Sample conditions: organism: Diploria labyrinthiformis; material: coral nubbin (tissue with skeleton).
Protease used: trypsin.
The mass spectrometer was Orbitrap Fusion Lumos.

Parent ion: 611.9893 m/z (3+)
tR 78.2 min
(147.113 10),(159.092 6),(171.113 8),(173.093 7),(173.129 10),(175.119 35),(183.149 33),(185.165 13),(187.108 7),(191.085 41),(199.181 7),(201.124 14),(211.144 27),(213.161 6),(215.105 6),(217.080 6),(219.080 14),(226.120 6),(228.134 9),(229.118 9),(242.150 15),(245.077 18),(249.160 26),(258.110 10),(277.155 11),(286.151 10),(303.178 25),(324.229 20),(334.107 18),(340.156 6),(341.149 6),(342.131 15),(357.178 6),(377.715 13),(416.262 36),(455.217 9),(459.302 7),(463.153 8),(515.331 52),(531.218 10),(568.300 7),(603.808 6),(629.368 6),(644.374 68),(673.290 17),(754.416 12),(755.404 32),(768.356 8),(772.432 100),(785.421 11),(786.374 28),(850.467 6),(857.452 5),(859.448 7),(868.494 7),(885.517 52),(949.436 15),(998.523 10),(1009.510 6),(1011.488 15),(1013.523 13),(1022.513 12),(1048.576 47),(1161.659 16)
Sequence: DMSEPILYLQQ[+0.9840]VLQR
Conf.: very strong, 99%
Modifications: deamidation on Q11; Formula: C81H132N20O26S; Theoretical neutral mass: 1832.9342 Da; Precursor mass error: +6.4 ppm; Bond coverage: 11 of 14; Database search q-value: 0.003; Neutral mass: 1832.946 Da; Order taken from the database: D1-S3, P5-I6
Assignments:
(147.113 10) [?],(159.092 6) [?],(171.113 8) [?],(173.093 7) [?],(173.129 10) [?],(175.119 35) [y(1)],(183.149 33) [int(PI-CO)],(185.165 13) [int(VL-CO)],(187.108 7) [?],(191.085 41) [?],(199.181 7) [?],(201.124 14) [int(Q[+0.9840]V-CO)],(211.144 27) [int(PI)],(213.161 6) [int(VL)],(215.105 6) [?],(217.080 6) [int(SE)],(219.080 14) [a(2)],(226.120 6) [?],(228.134 9) [?],(229.118 9) [int(Q[+0.9840]V)],(242.150 15) [int(LQ)],(245.077 18) [?],(249.160 26) [int(LY-CO)],(258.110 10) [int(QQ[+0.9840])],(277.155 11) [int(LY)],(286.151 10) [y(2)-NH3],(303.178 25) [y(2)],(324.229 20) [int(PIL)],(334.107 18) [b(3)],(340.156 6) [?],(341.149 6) [?],(342.131 15) [?],(357.178 6) [int(QQ[+0.9840]V)],(377.715 13) [?],(416.262 36) [y(3)],(455.217 9) [?],(459.302 7) [?],(463.153 8) [b(4)],(515.331 52) [y(4)],(531.218 10) [?],(568.300 7) [?],(603.808 6) [?],(629.368 6) [y(10)-NH3^2],(644.374 68) [y(5)],(673.290 17) [b(6)],(754.416 12) [?],(755.404 32) [y(6)-NH3],(768.356 8) [b(7)-H2O],(772.432 100) [y(6)],(785.421 11) [?],(786.374 28) [b(7)],(850.467 6) [?],(857.452 5) [?],(859.448 7) [?],(868.494 7) [y(7)-NH3],(885.517 52) [y(7)],(949.436 15) [b(8)],(998.523 10) [?],(1009.510 6) [?],(1011.488 15) [?],(1013.523 13) [?],(1022.513 12) [?],(1048.576 47) [y(8)],(1161.659 16) [y(9)]